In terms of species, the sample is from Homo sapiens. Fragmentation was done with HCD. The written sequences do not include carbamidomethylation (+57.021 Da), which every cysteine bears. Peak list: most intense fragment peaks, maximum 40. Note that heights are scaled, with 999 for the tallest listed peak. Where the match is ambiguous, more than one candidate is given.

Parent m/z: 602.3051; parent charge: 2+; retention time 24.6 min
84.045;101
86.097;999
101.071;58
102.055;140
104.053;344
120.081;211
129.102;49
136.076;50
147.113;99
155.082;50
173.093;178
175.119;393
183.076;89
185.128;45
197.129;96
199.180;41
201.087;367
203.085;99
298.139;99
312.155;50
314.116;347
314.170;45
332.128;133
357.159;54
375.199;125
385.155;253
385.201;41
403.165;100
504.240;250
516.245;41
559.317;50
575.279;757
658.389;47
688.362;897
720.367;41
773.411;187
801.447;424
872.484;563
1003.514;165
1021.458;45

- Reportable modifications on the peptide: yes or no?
  None.

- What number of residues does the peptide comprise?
  11 residues.

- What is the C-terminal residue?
  It is arginine (R).

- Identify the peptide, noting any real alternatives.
  1. EAMALLAEAER | confident

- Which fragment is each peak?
  175.119 [y1], 375.199 [y3], 504.240 [y4], 575.279 [y5], 688.362 [y6], 801.447 [y7], 872.484 [y8], 201.087 [b2], 332.128 [b3], 403.165 [b4], 516.245 [b5], 183.076 [b2-H2O], 314.116 [b3-H2O], 385.155 [b4-H2O], 102.055 [a1], 173.093 [a2], 185.128 [internal AL], 203.085 [internal AM], 314.170 [internal LAE], 84.045 [Imm-E-H2O], 86.097 [Imm-L/I], 104.053 [Imm-M]

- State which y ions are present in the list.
  y1, y3, y4, y5, y6, y7 and y8.

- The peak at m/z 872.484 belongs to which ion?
  m/z 872.484 is due to y8, that is, the last 8 residues (ALLAEAER), charge 1+.

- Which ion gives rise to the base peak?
  The ion observed at m/z 86.097 is Imm-L/I. It represents the immonium ion of leucine or isoleucine.